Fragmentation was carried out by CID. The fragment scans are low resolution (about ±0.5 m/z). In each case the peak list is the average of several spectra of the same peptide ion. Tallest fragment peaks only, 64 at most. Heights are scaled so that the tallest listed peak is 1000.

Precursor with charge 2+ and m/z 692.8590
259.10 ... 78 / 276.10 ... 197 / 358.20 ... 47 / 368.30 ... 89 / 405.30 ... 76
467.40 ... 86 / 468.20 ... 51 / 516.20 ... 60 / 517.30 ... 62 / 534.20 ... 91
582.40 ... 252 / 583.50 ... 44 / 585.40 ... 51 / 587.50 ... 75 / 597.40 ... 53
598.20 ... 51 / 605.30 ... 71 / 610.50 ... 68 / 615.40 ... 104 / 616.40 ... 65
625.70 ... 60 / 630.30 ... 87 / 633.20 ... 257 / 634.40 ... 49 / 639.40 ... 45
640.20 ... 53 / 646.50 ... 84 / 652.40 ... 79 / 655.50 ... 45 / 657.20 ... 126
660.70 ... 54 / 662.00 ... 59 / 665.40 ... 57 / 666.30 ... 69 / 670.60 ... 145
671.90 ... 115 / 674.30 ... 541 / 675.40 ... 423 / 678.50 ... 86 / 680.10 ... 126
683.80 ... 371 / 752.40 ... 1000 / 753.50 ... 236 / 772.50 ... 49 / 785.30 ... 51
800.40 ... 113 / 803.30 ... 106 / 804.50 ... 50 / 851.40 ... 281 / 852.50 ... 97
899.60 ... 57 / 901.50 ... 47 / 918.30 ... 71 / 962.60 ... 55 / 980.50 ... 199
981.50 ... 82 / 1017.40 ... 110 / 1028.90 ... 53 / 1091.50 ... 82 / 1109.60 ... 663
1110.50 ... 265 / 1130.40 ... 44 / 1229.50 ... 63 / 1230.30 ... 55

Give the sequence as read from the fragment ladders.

Precursor m/z 692.8590 at 2+ works out to 1383.703 Da neutral mass.

Series: y; read from: C-terminus; start: water plus a proton (19.018):
y? 368.30: +349.28 = tentatively W + Y, order unknown
y? 467.40: +99.10 = V
y? 582.40: +115.00 = D
y? 752.40: +170.00 = tentatively A + V, or G + L/I, order unknown
y? 851.40: +99.00 = V
y? 980.50: +129.10 = E
y? 1109.60: +129.10 = E
Interval from the last y ion to the full peptide (MH+): 275.11 = tentatively F + K/Q, or K/Q + M(+15.99), order unknown

Stepping through the b ions from the N-terminus, beginning from a proton (1.007):
b2 276.10: +275.09 = tentatively F + K/Q, or K/Q + M(+15.99), order unknown
b3 405.30: +129.20 = E
b4 534.20: +128.90 = E
b5 633.20: +99.00 = V
b7 803.30: +170.10 = tentatively A + V, or G + L/I, order unknown
b8 918.30: +115.00 = D
b9 1017.40: +99.10 = V
b10 1130.40: +113.00 = L/I
b11 1229.50: +99.10 = V
Beyond the last b ion, up to the whole peptide (MH+, less water): 137.20 = H

Putting the steps together: [275.09]EEV[170.10]DVLVH. This is not a full sequence. Any L could be I.

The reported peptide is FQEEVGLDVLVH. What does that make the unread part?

FQ accounts for the 275.09 gap (calc. 275.127).
GL accounts for the 170.10 gap (calc. 170.106).
The peptide's calculated mass is 1383.703 Da.

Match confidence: very strong
Labelled peaks: 368.30 [y3] | 467.40 [y4] | 582.40 [y5] | 752.40 [y7] | 851.40 [y8] | 980.50 [y9] | 1109.60 [y10] | 276.10 [b2] | 405.30 [b3] | 534.20 [b4] | 633.20 [b5] | 803.30 [b7] | 918.30 [b8] | 1017.40 [b9] | 1130.40 [b10] | 1229.50 [b11] | 962.60 [y9-H2O] | 1091.50 [y10-H2O] | 259.10 [b2-NH3] | 516.20 [b4-H2O] | 517.30 [b4-NH3] | 615.40 [b5-H2O] | 785.30 [b7-H2O] | 901.50 [b8-NH3] | 605.30 [a5] | 683.80 [p-H2O^2] | 583.50 [y5 isotope] | 753.50 [y7 isotope] | 852.50 [y8 isotope] | 981.50 [y9 isotope] | 1110.50 [y10 isotope] | 1230.30 [b11 isotope]